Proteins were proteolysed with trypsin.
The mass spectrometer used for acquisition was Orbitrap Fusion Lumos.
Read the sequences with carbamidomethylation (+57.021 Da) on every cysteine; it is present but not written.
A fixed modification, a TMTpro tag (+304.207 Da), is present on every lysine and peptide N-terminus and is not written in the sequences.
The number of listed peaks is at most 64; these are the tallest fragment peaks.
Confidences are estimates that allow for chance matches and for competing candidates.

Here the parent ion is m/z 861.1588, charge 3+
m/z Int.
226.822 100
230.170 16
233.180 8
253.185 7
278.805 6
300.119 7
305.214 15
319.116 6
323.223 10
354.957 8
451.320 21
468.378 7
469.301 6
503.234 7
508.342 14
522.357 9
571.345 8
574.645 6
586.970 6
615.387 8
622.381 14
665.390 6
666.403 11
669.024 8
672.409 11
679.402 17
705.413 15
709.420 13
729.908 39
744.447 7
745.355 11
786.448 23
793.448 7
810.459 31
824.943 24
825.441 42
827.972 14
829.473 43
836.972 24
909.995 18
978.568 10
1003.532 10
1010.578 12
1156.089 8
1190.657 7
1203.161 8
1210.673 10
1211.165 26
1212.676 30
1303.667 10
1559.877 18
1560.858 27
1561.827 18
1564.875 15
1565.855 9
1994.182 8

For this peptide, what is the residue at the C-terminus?
The residue is lysine (K).

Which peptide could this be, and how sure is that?
EAKGFTSEITVTSNGK
Estimated confidence: 99%
Alternatives: none

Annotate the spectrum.
whole tag	305.214
y1+	451.320
b3++	469.301
y2+	508.342
b5++	571.345
y3+	622.381
b7++	665.390
y4+	709.420
b8++	729.908
b9++	786.448
y5+	810.459
b10-H2O++	827.972
b10++	836.972
y7+	1010.578

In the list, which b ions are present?
b3, b5, b7, b8, b9 and b10.

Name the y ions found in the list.
y1, y2, y3, y4, y5 and y7.